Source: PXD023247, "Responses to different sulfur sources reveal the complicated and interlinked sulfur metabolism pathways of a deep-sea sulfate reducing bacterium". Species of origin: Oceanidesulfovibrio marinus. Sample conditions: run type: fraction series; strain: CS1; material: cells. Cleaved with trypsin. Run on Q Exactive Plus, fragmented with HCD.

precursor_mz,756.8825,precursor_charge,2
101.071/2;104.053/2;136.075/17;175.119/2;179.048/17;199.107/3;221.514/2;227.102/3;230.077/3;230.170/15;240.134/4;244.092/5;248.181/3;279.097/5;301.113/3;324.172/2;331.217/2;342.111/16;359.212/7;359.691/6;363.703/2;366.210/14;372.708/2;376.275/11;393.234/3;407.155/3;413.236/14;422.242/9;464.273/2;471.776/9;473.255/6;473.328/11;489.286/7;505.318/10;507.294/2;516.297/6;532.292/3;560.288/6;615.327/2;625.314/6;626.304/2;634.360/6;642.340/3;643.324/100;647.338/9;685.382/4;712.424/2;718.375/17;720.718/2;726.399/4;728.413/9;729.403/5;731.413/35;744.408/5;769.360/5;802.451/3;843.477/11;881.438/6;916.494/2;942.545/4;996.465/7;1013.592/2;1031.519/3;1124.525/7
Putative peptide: [TMT6plex]-TSAPGTVVASAYC[Carbamidomethyl], 99%
Calculated mass: 1511.7493 Da | Error: +0.8 ppm | Share of listed intensity explained: 21% | Backbone bonds with an ion: 7 of 12 | Protein match: Neelaredoxin (DQK91_14115, A0A6P1ZET7) | Species: Oceanidesulfovibrio marinus | Stretches of unproven order: S2-A3, P4-T6, A9-A11
Labelled peaks: 179.048 y1, 136.075 imm Y, 342.111 y2, 230.170 whole tag, 843.477 b7, 489.286 b3, 769.360 y7, 744.408 b6, 726.399 b6-H2O, 942.545 b8, 331.217 b1